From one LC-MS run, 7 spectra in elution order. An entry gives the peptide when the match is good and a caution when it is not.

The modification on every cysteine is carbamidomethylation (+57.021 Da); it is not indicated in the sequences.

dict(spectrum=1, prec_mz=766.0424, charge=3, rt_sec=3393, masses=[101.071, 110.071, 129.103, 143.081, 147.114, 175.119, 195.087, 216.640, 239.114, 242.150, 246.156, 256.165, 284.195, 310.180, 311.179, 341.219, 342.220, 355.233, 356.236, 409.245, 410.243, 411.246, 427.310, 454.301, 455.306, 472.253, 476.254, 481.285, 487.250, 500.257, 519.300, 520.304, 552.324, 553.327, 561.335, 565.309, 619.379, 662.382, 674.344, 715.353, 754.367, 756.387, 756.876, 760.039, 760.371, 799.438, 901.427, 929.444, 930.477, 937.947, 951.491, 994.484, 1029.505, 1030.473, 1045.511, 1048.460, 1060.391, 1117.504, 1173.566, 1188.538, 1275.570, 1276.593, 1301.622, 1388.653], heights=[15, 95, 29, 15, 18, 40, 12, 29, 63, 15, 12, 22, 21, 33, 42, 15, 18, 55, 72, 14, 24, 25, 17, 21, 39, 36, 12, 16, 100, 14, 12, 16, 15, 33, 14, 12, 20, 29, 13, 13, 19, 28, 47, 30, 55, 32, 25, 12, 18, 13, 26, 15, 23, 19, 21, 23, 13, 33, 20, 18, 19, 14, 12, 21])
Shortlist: {"HTALAANTQSQQN[Deamidated]MHTTTLAR": 0.98}
Modifications: deamidation on N13; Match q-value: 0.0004; Species: Homo sapiens
Interpreted peaks: y1+ at 175.119, y2+ at 246.156, y5+ at 561.335, y6+ at 662.382, y7+ at 799.438, y8+ at 930.477, y9+ at 1045.511, y10+ at 1173.566, y11+ at 1301.622, y12+ at 1388.653, y19++ at 1029.505, b2+ at 239.114, b6+ at 565.309, prec-H2O+++ at 760.039, prec-NH3+++ at 760.371, internal-ALA at 256.165, immonium Q at 101.071, immonium H at 110.071

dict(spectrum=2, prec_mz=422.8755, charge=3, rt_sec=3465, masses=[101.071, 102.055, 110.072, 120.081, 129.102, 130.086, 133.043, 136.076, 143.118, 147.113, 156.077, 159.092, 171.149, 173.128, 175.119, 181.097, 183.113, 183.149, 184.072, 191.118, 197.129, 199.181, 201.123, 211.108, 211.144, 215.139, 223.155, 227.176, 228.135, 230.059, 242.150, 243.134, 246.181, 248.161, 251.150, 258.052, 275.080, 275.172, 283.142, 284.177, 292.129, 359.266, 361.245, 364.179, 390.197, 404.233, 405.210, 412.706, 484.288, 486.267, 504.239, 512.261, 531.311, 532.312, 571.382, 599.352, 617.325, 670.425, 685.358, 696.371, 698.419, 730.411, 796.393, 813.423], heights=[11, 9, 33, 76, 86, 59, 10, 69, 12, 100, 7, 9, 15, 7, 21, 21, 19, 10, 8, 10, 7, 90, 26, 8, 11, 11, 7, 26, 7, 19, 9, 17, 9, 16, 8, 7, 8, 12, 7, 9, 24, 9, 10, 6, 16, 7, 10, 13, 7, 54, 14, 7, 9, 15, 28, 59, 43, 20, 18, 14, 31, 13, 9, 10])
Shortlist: {"VVDEPHADWAK": 0.70, "anything else": 0.30}
Interpreted peaks: y1+ at 147.113, y3+ at 404.233, y6++ at 364.179, y7++ at 412.706, y1-H2O+ at 129.102, y1-NH3+ at 130.086, y2-NH3+ at 201.123, a2+ at 171.149, immonium E at 102.055, immonium H at 110.072, immonium W at 159.092

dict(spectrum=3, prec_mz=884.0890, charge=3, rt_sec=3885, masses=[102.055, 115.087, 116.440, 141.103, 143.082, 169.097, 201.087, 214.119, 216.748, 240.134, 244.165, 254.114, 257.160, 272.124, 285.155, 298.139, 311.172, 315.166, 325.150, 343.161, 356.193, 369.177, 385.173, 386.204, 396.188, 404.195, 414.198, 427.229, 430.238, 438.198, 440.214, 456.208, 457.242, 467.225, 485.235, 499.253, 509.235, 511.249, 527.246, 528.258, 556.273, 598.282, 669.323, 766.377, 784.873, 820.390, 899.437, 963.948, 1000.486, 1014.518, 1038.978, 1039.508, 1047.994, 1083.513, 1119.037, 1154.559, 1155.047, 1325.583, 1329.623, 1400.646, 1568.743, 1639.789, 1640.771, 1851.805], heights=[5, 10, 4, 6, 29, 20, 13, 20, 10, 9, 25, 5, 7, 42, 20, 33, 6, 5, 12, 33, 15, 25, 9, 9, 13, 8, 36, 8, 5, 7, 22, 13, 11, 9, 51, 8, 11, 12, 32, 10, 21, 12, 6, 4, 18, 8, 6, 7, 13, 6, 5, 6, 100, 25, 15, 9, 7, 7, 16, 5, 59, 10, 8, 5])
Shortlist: {"AAEAAAAPAESAAPAAGEE[Methyl]PSKEEGEPK": 0.25, "AAEAAAAPAESAAPAAGE[Methyl]EPSKEEGEPK": 0.25, "AAEAAAAPAESAAPAAGEEPSKE[Methyl]EGEPK": 0.10, "AAEAAAAPAESAAPAAGEEPSKEE[Methyl]GEPK": 0.10, "anything else": 0.30}
Interpreted peaks for the leading candidate: y2+ at 244.165, y9+ at 1000.486, y12+ at 1329.623, y13+ at 1400.646, y15+ at 1568.743, y15++ at 784.873, y16+ at 1639.789, y16++ at 820.390, y18++ at 899.437, y19++ at 963.948, y21++ at 1047.994, y22++ at 1083.513, y23++ at 1119.037, y24++ at 1154.559, b2+ at 143.082, b3+ at 272.124, b4+ at 343.161, b5+ at 414.198, b6+ at 485.235, b7+ at 556.273, y21-H2O++ at 1038.978, b3-H2O+ at 254.114, b4-H2O+ at 325.150, b5-H2O+ at 396.188, b6-H2O+ at 467.225, a2+ at 115.087, a4+ at 315.166, a5+ at 386.204, a6+ at 457.242, internal-AP-CO at 141.103, internal-AP at 169.097, internal-AE at 201.087, internal-AAA at 214.119, internal-AAP at 240.134, internal-AAAA at 285.155, internal-PAE at 298.139, internal-AAAP at 311.172, internal-APAE at 369.177, internal-PAES at 385.173, internal-PAESA at 456.208, internal-PAESAA at 527.246, immonium E at 102.055

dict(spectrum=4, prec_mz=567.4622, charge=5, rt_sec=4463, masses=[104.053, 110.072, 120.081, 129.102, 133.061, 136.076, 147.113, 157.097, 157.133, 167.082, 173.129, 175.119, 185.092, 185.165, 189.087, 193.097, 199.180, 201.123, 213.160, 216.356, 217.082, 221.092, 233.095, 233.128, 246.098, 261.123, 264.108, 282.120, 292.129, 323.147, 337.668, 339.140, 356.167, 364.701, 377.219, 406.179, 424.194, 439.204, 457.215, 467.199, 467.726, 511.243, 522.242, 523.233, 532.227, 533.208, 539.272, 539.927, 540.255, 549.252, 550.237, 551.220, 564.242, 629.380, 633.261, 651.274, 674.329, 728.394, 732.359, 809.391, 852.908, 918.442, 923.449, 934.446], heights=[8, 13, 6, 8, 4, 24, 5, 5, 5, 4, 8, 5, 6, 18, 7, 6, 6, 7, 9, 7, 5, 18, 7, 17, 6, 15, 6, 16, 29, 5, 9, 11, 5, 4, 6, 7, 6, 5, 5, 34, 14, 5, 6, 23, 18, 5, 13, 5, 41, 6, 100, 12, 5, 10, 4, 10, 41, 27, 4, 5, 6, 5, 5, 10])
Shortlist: {"ESVHESIDTMSPMHKN[Deamidated]GDKEFQTGK": 0.45, "anything else": 0.55}
Interpreted peaks: y1+ at 147.113, y14++ at 809.391, y14+++ at 539.927, y15++ at 852.908, y16++ at 918.442, b2+ at 217.082, y1-H2O+ at 129.102, y8-H2O+ at 934.446, b5-H2O+ at 564.242, b6-H2O+ at 651.274, a2+ at 189.087, immonium M at 104.053, immonium H at 110.072, immonium F at 120.081

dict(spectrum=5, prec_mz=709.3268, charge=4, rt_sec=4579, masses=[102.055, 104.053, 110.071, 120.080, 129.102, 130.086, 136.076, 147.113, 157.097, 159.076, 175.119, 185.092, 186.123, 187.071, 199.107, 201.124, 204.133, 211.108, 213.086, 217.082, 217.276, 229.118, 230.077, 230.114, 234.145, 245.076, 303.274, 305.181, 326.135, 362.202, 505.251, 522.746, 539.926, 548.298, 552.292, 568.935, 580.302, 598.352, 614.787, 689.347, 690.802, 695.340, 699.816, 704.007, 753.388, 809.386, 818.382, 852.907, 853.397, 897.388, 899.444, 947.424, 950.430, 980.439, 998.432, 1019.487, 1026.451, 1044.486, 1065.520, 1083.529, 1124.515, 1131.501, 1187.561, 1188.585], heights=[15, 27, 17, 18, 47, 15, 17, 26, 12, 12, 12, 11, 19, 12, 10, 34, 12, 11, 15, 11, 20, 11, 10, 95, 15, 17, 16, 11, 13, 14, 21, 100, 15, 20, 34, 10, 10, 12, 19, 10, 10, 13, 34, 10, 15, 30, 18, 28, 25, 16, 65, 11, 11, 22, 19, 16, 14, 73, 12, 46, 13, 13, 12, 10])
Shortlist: {"ESVHESIDTMSPMHKN[Deamidated]GDKEFQTGK with an M+1 precursor": 0.90}
Modifications: deamidation on N16; Species: Homo sapiens
Interpreted peaks: y1+ at 147.113, y2+ at 204.133, y3+ at 305.181, y5+ at 580.302, y9++ at 505.251, y10+ at 1124.515, y12++ at 695.340, y14++ at 809.386, y14+++ at 539.926, y15++ at 852.907, y15+++ at 568.935, y18++ at 1026.451, b2+ at 217.082, b8+ at 897.388, b9+ at 998.432, y1-H2O+ at 129.102, y1-NH3+ at 130.086, y2-H2O+ at 186.123, b6-H2O++ at 326.135, b9-H2O+ at 980.439, a1+ at 102.055, immonium M at 104.053, immonium H at 110.071, immonium F at 120.080

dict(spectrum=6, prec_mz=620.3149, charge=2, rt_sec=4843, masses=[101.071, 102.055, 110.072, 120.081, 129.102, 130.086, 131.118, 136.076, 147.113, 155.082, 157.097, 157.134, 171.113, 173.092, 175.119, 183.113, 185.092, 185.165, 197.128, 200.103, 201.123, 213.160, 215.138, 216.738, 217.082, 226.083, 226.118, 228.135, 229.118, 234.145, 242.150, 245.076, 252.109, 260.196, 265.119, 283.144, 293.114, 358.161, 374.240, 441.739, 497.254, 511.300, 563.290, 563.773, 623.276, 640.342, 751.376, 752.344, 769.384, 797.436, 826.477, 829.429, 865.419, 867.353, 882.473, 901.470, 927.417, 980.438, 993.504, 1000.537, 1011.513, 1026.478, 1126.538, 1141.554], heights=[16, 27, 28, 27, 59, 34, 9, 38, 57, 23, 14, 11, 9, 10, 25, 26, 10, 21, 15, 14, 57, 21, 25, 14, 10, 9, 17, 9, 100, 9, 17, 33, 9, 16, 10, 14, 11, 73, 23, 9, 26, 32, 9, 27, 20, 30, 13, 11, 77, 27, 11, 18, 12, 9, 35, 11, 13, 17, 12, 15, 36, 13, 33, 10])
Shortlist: {"LDEIEEHNIK": 0.99}
Modifications: none; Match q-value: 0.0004; Species: Homo sapiens; Termini: one end was not made by the enzyme
Interpreted peaks: y1+ at 147.113, y2+ at 260.196, y3+ at 374.240, y4+ at 511.300, y5+ at 640.342, y6+ at 769.384, y7+ at 882.473, y7++ at 441.739, y8+ at 1011.513, y9+ at 1126.538, y9++ at 563.773, b2+ at 229.118, b3+ at 358.161, b8+ at 980.438, y1-H2O+ at 129.102, y1-NH3+ at 130.086, y6-H2O+ at 751.376, y8-H2O+ at 993.504, y8-H2O++ at 497.254, a2+ at 201.123, internal-DE-CO at 217.082, internal-NI at 228.135, internal-DE at 245.076, internal-HN at 252.109, immonium E at 102.055, immonium H at 110.072

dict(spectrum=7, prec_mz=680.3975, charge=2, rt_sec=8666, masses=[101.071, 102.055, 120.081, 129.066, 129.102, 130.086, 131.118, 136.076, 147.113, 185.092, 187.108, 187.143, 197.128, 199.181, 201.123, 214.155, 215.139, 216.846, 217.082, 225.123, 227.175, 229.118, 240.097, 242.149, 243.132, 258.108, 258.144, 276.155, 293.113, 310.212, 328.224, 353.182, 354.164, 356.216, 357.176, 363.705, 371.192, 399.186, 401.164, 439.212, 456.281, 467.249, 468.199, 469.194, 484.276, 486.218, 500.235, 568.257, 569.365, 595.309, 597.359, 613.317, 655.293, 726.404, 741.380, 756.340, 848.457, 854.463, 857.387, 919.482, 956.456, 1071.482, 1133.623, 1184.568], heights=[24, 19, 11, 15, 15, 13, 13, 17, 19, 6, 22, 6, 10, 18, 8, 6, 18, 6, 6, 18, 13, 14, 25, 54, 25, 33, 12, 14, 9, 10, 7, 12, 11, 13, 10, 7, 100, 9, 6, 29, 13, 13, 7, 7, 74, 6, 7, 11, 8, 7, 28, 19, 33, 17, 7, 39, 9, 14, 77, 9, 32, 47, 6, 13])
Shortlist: {"IITLAGPTN[Deamidated]AIFK": 0.70, "anything else": 0.30}
Interpreted peaks: y1+ at 147.113, y8+ at 848.457, y9+ at 919.482, y11+ at 1133.623, b2+ at 227.175, b3+ at 328.224, b6+ at 569.365, y1-H2O+ at 129.102, y1-NH3+ at 130.086, b3-H2O+ at 310.212, a2+ at 199.181, immonium F at 120.081

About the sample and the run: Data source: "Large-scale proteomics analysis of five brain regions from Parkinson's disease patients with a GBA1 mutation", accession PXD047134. Origin (species): Homo sapiens. Sample conditions: material: brain tissue; clinical group: idiopathic Parkinson's disease. Proteolysis was carried out with trypsin. These are HCD spectra acquired on Q Exactive HF.